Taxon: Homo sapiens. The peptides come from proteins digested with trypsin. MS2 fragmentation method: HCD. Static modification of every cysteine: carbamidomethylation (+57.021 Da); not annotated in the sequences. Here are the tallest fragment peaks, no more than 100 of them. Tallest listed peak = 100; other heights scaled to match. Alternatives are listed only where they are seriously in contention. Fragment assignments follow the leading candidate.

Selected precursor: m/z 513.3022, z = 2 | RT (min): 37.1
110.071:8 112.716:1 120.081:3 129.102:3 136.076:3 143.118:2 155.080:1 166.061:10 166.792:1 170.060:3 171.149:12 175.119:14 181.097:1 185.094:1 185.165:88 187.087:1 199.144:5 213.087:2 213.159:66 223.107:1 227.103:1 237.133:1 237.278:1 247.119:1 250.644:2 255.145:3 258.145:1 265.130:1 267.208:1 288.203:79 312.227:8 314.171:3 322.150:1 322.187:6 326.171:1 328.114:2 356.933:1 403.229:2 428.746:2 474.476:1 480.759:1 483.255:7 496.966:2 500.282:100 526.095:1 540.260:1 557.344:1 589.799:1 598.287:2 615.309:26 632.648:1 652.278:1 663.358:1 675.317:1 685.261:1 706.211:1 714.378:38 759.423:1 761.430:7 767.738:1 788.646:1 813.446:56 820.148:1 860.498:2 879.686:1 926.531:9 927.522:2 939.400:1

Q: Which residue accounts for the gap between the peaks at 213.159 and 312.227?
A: Subtraction gives 99.068, which matches the residue mass of valine (V) (99.068).

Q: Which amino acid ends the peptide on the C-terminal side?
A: Arginine [R].

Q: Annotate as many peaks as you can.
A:
- y1 +R, 175.119
- y2 +L, 288.203
- y3 +D, 403.229
- y4 +P, 500.282
- y4^2, 250.644
- y5 +D, 615.309
- y6 +V, 714.378
- y7 +V, 813.446
- y8 +L, 926.531
- b2 +VL, 213.159
- b3 +V, 312.227
- y4-NH3, 483.255
- y5-NH3, 598.287
- a2, 185.165
- internal-VV-CO, 171.149
- internal-DP-CO, 185.094
- internal-VV, 199.144
- internal-DP, 213.087
- internal-VVD, 314.171
- internal-PDL, 326.171
- internal-DPD, 328.114

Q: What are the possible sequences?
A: VLVVDPDLR
Posterior probability: 0.99
Not ruled out: nothing close

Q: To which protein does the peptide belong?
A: Long-chain fatty acid transport protein 5 (SLC27A5, Q9Y2P5), residues 224 to 232.

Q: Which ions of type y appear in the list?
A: y1, y2, y3, y4, y5, y6, y7 and y8.